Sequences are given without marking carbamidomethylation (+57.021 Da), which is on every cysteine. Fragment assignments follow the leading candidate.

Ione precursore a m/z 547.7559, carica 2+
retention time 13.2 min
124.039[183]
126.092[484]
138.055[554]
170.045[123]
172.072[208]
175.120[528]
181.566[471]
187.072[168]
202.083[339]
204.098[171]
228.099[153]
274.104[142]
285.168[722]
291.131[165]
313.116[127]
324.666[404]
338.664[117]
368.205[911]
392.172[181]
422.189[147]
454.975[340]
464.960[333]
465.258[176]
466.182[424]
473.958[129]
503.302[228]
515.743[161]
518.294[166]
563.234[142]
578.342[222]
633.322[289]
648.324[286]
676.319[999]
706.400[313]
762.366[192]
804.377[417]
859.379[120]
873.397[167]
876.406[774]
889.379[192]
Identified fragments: {"204.098": "y2", "291.131": "y3", "285.168": "b2", "466.182": "b3", "563.234": "b4", "676.319": "b5", "338.664": "b5++", "804.377": "b6", "187.072": "y2-NH3", "274.104": "y3-NH3", "368.205": "b3-H3PO4", "465.258": "b4-H3PO4", "578.342": "b5-H3PO4", "706.400": "b6-H3PO4", "873.397": "b7-H2O", "648.324": "a5", "202.083": "int(SN)"}
First choice: RQT[Phospho]PLQSNA
Conf.: very high
Mods: phosphorylation on T3
Chemical formula: C41H72N15O18P
Theoretical neutral mass: 1093.4917 Da
Share of listed intensity explained: 48%
Source protein: General negative regulator of transcription subunit 1 (CDC39, P25655)
Protein positions: 2100-2108
Organism: Saccharomyces cerevisiae
Stretches of unproven order: R1-Q2, N8-A9

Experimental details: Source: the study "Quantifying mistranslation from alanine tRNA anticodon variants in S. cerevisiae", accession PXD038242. Sample: Saccharomyces cerevisiae. Experimental condition: material: cells; medium: medium lacking leucine and uracil. Digest: trypsin. MS/MS on Orbitrap Eclipse, fragmentation by HCD.